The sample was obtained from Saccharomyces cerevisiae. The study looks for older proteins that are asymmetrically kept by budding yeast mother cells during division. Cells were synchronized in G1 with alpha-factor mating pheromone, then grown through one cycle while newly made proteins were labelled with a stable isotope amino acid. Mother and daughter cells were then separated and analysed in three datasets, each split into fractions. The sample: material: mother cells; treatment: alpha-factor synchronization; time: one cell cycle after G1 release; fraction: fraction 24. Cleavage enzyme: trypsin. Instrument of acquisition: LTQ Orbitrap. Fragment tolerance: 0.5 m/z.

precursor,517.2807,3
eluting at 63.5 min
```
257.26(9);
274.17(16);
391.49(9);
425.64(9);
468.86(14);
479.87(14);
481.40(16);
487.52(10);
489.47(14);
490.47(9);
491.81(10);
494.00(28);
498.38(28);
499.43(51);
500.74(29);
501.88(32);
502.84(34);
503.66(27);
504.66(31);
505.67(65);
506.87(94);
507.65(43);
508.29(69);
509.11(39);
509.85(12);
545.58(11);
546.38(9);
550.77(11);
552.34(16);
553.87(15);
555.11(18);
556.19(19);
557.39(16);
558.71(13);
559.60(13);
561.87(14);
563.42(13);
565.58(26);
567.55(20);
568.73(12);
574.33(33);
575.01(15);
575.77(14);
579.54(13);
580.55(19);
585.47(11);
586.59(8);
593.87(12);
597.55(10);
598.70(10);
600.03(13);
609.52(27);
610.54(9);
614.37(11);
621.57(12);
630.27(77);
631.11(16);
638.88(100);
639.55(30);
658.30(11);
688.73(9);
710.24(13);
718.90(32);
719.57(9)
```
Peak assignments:
638.88,y11^2
718.90,y12^2
609.52,y5
274.17,b2
575.01,y10^2
468.86,y8^2
563.42,b10^2
614.37,b5
610.54,y5 isotope
Putative IDs:
  LC(+57.02)QIVVNNPSLHR [0.98]
Chemical formula: C66H112N22O19S
Monoisotopic mass: 1548.8195 Da
Precursor error: +0.5 ppm
Intensity explained: 16%
Protein match: AP-2 complex subunit alpha (APL3, P38065)
Protein positions: 527-539
Taxon: Saccharomyces cerevisiae
Neutral mass: 1548.820 Da